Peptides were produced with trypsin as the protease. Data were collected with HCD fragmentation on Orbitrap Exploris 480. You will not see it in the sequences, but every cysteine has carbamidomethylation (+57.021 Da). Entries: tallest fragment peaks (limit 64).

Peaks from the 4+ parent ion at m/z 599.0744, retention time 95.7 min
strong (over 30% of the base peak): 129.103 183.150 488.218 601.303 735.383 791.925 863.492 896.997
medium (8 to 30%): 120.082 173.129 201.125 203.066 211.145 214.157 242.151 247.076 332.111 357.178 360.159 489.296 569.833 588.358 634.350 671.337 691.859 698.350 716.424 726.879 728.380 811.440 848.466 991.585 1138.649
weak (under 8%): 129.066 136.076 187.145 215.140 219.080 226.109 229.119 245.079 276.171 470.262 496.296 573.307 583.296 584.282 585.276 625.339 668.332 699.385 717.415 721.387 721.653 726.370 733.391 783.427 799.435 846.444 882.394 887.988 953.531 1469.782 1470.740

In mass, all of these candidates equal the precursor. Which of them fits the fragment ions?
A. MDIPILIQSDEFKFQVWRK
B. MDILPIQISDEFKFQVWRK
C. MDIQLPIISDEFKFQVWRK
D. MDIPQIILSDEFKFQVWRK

Option C: MDIQLPIISDEFKFQVWRK.

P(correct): 99%
Fragment annotation:
- y3, 489.296
- y4, 588.358
- y5, 716.424
- y6, 863.492
- y7, 991.585
- y7^2+, 496.296
- y8, 1138.649
- y8^2+, 569.833
- y9^2+, 634.350
- y10^2+, 691.859
- y11^2+, 735.383
- y12^2+, 791.925
- y13^2+, 848.466
- y14^2+, 896.997
- y15^2+, 953.531
- b2, 247.076
- b3, 360.159
- b4, 488.218
- b5, 601.303
- b6, 698.350
- b7, 811.440
- y1-H2O, 129.103
- y5-NH3, 699.385
- y9-H2O^2+, 625.339
- y11-H2O^2+, 726.370
- y11-NH3^2+, 726.879
- y14-H2O^2+, 887.988
- b5-H2O, 583.296
- b5-NH3, 584.282
- a2, 219.080
- a5, 573.307
- int. IS-CO, 173.129
- int. LP-CO, 183.150
- int. IS, 201.125
- int. SD, 203.066
- int. LP, 211.145
- int. IQ-CO, 214.157
- int. DI, 229.119
- int. IQ, 242.151
- int. DE, 245.079
- int. FK, 276.171
- int. SDE, 332.111
- int. DIQ, 357.178
- int. DIQL, 470.262
- F immonium, 120.082